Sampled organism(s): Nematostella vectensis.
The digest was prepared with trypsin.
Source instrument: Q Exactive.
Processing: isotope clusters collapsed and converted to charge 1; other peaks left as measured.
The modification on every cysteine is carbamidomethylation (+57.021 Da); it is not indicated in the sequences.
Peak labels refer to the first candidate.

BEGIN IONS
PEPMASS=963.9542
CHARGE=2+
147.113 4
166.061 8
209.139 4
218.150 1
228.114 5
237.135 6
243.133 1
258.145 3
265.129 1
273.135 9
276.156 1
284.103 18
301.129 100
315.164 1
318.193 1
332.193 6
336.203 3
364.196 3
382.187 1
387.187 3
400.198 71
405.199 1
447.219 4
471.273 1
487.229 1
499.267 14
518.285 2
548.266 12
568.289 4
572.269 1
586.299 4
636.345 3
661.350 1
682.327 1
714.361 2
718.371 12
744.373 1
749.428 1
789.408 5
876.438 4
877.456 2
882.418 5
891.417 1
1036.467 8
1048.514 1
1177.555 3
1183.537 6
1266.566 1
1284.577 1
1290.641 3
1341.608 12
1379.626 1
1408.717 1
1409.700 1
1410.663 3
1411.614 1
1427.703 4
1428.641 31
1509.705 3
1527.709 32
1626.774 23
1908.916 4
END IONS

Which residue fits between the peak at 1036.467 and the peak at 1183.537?
A residue mass of 147.068, that of phenylalanine (F), matches the observed gap of 147.070.

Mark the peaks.
* 147.113 = y1
* 218.150 = y2
* 332.193 = y3
* 447.219 = y4
* 548.266 = y5
* 661.350 = y6
* 718.371 = y7
* 789.408 = y8
* 876.438 = y9
* 1036.467 = y10
* 1183.537 = y11
* 1284.577 = y12
* 1341.608 = y13
* 1428.641 = y14
* 1527.709 = y15
* 1626.774 = y16
* 882.418 = y17^2+
* 301.129 = b2
* 400.198 = b3
* 499.267 = b4
* 586.299 = b5
* 744.373 = b7
* 1266.566 = b12
* 1379.626 = b13
* 315.164 = y3-NH3
* 1411.614 = y14-NH3
* 1509.705 = y15-H2O
* 382.187 = b3-H2O
* 568.289 = b5-H2O
* 273.135 = a2
* 471.273 = a4
* 209.139 = internal HV-CO
* 237.135 = internal HV
* 336.203 = internal HVV
* 387.187 = internal GLTD

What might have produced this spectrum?
YHVVSGTFCSAGLTDNAK (confident)

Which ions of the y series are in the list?
y1, y2, y3, y4, y5, y6, y7, y8, y9, y10, y11, y12, y13, y14, y15, y16 and y17.

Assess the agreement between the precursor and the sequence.
Taking 963.9544 as the calculated m/z, the error equals -0.2 ppm.

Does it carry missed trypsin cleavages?
None.

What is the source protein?
FAS1 domain-containing protein (NEMVEDRAFT_v1g170371, A7SGF7), residues 180 to 197.